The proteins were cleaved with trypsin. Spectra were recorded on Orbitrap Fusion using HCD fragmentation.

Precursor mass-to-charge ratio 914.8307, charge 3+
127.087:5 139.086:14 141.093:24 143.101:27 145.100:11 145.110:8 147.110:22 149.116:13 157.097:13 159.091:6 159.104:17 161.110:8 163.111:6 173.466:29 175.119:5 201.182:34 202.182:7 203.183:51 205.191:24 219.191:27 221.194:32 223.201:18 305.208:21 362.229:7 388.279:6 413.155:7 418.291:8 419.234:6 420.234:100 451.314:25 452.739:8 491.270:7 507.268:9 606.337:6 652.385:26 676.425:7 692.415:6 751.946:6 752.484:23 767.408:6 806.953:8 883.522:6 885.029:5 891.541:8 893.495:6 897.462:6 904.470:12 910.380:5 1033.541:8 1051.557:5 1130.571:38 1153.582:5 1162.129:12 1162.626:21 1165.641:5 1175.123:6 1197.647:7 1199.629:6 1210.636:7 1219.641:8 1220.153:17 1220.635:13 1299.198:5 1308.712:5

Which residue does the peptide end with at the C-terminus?
Lysine, written K.

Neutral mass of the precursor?
Result 2741.470 Da; calc: (m/z − 1.00728) × 3.

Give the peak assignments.
451.314 → y1+ +K[iTRAQ8plex]
652.385 → y4+ +GGS
767.408 → y5+ +D
904.470 → y6+ +H
452.739 → y6++
1130.571 → y8+ +PE
1162.129 → y16++
420.234 → b1+ +[iTRAQ8plex]-N[Deamidated]
507.268 → b2+ +S
606.337 → b3+ +V
893.495 → b6+ +SLS
806.953 → b9++ +WTK[iTRAQ8plex]
159.091 → immonium W
305.208 → whole tag
1162.626 → y16++ M+1

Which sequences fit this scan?
[iTRAQ8plex]-N[Deamidated]SVSLSWTK[iTRAQ8plex]PEHDGGSK[iTRAQ8plex] (confidence 0.99)